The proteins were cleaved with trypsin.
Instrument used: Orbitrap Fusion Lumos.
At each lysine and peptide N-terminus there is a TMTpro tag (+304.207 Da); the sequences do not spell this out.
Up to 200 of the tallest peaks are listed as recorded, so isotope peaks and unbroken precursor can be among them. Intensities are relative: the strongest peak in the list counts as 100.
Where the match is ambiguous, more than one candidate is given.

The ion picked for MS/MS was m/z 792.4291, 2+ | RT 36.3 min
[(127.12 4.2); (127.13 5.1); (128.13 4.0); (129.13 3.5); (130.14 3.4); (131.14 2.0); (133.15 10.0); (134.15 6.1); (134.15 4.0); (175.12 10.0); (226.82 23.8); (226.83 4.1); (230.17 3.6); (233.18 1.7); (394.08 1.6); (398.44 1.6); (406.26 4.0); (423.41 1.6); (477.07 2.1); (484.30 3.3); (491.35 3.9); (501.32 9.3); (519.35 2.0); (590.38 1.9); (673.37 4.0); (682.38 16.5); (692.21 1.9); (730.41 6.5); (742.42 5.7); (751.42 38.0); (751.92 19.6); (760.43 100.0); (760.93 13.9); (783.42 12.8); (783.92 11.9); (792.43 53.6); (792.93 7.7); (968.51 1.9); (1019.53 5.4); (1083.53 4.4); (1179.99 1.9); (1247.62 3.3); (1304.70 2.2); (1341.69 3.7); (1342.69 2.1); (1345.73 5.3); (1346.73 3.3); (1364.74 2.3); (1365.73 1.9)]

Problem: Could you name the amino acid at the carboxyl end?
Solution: R (arginine).

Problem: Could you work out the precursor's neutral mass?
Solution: Mass (neutral) 1582.844 Da, computed as (m/z − 1.00728) × 2.

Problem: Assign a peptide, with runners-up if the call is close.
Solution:
1) TIAM[Oxidation]GSSDGLRR | high

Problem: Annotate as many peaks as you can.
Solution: reporter ion at 127.12, reporter ion at 127.13, reporter ion at 128.13, reporter ion at 129.13, reporter ion at 130.14, reporter ion at 131.14, reporter ion at 133.15, reporter ion at 134.15, reporter ion at 134.15, y1 at 175.12, b1 at 406.26, y4-NH3 at 484.30, a2 at 491.35, y4 at 501.32, b2 at 519.35, b3 at 590.38, prec-CH4SO(2+) at 760.43, prec-CH4SO(2+) M+1 at 760.93, prec-H2O(2+) at 783.42, prec-H2O(2+) M+1 at 783.92, prec(2+) at 792.43, prec(2+) M+1 at 792.93, b7 at 968.51, b8-CH4SO at 1019.53, b8 at 1083.53, b11-CH4SO at 1345.73, b11-CH4SO M+1 at 1346.73